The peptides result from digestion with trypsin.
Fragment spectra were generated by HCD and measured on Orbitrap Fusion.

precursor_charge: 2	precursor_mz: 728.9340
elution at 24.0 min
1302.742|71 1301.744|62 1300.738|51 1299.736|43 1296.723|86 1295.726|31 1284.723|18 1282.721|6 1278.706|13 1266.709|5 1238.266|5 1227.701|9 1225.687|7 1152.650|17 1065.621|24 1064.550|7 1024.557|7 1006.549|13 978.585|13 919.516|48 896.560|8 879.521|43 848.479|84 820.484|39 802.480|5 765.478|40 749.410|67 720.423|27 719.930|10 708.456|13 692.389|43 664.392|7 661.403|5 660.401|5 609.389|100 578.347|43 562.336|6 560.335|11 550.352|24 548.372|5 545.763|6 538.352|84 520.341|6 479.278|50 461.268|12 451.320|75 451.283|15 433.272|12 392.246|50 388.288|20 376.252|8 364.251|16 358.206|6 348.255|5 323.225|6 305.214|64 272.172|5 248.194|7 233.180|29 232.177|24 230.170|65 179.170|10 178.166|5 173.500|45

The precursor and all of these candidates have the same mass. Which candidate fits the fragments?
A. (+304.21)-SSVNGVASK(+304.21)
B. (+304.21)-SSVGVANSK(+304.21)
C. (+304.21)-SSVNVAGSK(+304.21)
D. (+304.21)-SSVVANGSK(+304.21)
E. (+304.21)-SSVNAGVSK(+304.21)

Option A, (+304.21)-SSVNGVASK(+304.21). The b and y ion matches total 16 for A, 10 for B, 12 for C, 10 for D and 12 for E.

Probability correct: 0.99
Peak annotations: [(305.214, "intact tag"), (364.251, "a1"), (392.246, "b1"), (451.283, "a2"), (451.320, "y1"), (461.268, "b2-18"), (479.278, "b2"), (520.341, "y2-18"), (538.352, "y2"), (550.352, "a3"), (560.335, "b3-18"), (578.347, "b3"), (609.389, "y3"), (664.392, "a4"), (692.389, "b4"), (708.456, "y4"), (719.930, "parent-18(2+)"), (720.423, "parent-17(2+)"), (749.410, "b5"), (765.478, "y5"), (820.484, "a6"), (848.479, "b6"), (879.521, "y6"), (919.516, "b7"), (978.585, "y7"), (1006.549, "b8"), (1065.621, "y8")]